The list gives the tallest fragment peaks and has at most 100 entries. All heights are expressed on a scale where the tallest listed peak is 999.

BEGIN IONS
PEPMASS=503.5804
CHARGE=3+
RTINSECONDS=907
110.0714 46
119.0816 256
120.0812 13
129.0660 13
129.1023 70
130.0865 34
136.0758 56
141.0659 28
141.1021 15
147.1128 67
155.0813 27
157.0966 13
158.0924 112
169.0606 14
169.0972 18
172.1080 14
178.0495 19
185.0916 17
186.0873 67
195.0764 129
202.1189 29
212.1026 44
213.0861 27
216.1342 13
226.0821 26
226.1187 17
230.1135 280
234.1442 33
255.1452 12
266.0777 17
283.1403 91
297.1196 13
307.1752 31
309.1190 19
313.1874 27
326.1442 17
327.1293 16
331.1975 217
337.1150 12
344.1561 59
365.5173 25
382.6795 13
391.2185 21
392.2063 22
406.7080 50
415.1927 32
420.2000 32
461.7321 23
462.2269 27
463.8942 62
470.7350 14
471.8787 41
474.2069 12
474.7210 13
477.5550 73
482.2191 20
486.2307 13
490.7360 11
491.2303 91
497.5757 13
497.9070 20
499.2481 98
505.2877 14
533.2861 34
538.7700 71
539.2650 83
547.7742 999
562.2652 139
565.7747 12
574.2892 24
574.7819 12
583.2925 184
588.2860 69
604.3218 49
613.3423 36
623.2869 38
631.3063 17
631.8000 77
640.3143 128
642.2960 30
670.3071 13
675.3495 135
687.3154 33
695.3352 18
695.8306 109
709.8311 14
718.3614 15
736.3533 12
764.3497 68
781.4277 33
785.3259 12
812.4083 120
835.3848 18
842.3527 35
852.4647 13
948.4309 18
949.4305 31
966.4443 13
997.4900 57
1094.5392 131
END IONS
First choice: TQNAPGQHLAC(cam)PSK
Confidence: 99%
Modifications: carbamidomethylation on C11
Formula: C62H101N21O21S
Theoretical neutral mass: 1507.7202 Da
Mass error: -0.5 ppm
Matched intensity: 74%
Precursor neutral mass: 1507.719 Da
Order not fixed by the main ion series: T1-Q2
Interpreted peaks:
147.1128	y1
234.1442	y2
331.1975	y3
491.2303	y4
562.2652	y5
675.3495	y6
812.4083	y7
406.7080	y7^2
470.7350	y8^2
997.4900	y9
499.2481	y9^2
1094.5392	y10
547.7742	y10^2
583.2925	y11^2
640.3143	y12^2
230.1135	b2
344.1561	b3
415.1927	b4
129.1023	y1-H2O
130.0865	y1-NH3
216.1342	y2-H2O
313.1874	y3-H2O
157.0966	y3-H2O^2
474.2069	y4-NH3
461.7321	y8-H2O^2
462.2269	y8-NH3^2
490.7360	y9-NH3^2
538.7700	y10-H2O^2
539.2650	y10-NH3^2
574.2892	y11-H2O^2
574.7819	y11-NH3^2
631.3063	y12-H2O^2
631.8000	y12-NH3^2
695.3352	y13-H2O^2
695.8306	y13-NH3^2
212.1026	b2-H2O
213.0861	b2-NH3
326.1442	b3-H2O
327.1293	b3-NH3
202.1189	a2
497.5757	parent-H2O^3
497.9070	parent-NH3^3
141.1021	internal AP-CO
155.0813	internal PG
158.0924	internal NA-CO
169.0972	internal AP
185.0916	internal PS
186.0873	internal NA
226.1187	internal APG
283.1403	internal NAP
420.2000	internal PGQH
482.2191	internal HLAC(cam)
533.2861	internal PGQHL
604.3218	internal PGQHLA
110.0714	imm H

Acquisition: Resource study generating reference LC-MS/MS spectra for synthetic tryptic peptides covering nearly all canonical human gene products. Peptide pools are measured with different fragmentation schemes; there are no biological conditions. The sample: run type: standard. Acquired with HCD fragmentation. Sample: chemically synthesised peptides.